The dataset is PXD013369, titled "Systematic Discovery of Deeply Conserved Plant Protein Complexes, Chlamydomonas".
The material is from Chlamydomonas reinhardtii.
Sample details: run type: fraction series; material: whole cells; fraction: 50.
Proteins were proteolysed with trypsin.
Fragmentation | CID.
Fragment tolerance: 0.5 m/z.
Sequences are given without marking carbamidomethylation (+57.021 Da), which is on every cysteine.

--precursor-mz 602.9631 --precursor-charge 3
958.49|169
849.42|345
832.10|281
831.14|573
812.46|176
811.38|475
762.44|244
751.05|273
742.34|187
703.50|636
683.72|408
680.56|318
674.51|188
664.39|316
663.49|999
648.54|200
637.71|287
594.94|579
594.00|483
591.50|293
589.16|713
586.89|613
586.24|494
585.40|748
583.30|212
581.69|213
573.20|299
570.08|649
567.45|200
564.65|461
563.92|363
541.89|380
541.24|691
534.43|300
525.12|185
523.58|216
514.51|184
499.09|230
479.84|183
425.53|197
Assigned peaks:
534.43: y4
663.49: y5
762.44: y6
849.42: y7
425.53: y7^2+
499.09: y8^2+
648.54: b5
811.38: b6
958.49: b7
479.84: b7^2+
523.58: b8^2+
573.20: b9^2+
637.71: b10^2+
751.05: b12^2+
831.14: b13^2+
514.51: b8-H2O^2+
664.39: y5 iso1
812.46: b6 iso1
Call: KQIDYYFSVENLCK
Reliability: 0.99
Calculated monoisotopic mass: 1805.8658 Da | Explained intensity: 38% | Cleavages seen: 8 of 13 | Protein match: HTH La-type RNA-binding domain-containing protein (CHLRE_10g441200v5, A0A2K3DAI3) | Residues: 425-438 | Observed mass: 1805.867 Da